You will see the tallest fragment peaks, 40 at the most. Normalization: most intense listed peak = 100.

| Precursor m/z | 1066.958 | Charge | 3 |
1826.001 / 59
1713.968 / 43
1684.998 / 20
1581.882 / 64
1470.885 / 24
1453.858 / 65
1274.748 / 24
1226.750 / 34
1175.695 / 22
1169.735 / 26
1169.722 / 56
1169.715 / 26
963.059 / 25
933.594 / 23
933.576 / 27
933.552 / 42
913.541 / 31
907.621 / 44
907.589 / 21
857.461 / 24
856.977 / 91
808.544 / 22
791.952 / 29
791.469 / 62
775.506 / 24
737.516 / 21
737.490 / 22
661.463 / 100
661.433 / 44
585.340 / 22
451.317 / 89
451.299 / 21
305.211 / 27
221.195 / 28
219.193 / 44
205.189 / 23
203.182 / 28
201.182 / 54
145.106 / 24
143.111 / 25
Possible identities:
#1 [iTRAQ8plex]-K[iTRAQ8plex]AVFN[Deamidated]GLNQMIVVELGTNPLK[iTRAQ8plex], confident
Chemical formula: C124[13C]21H244N35[15N]3O39S
Calculated mass: 3197.8614 Da
Intensity explained: 49%
Cleavages seen: 15 of 20
Source protein: Decorin (DCN, A0ABI7XAI6)
Species: Felis catus
Precursor neutral mass: 3197.852 Da
Order not fixed by the main ion series: F4-N5, L7-N8, E14-L15, G16-T17, P19-L20
Ion assignments:
y3: 661.463
b10 2+: 856.977
y1: 451.317
b8: 1453.858
b9 2+: 791.469
b3: 907.621
b6: 1226.750
b11 2+: 913.541
y6: 933.576
tag ion: 305.211
b5: 1169.715
b12 2+: 963.059
y4: 775.506
y9: 1274.748
y8: 1175.695
b2: 808.544
b1: 737.516

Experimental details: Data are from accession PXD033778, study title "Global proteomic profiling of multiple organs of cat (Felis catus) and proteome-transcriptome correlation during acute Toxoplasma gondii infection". Sampled organism(s): Felis catus. Experimental condition: time: 7 days post-infection. Proteolytic enzyme: trypsin. The measurements were made on TripleTOF 5600.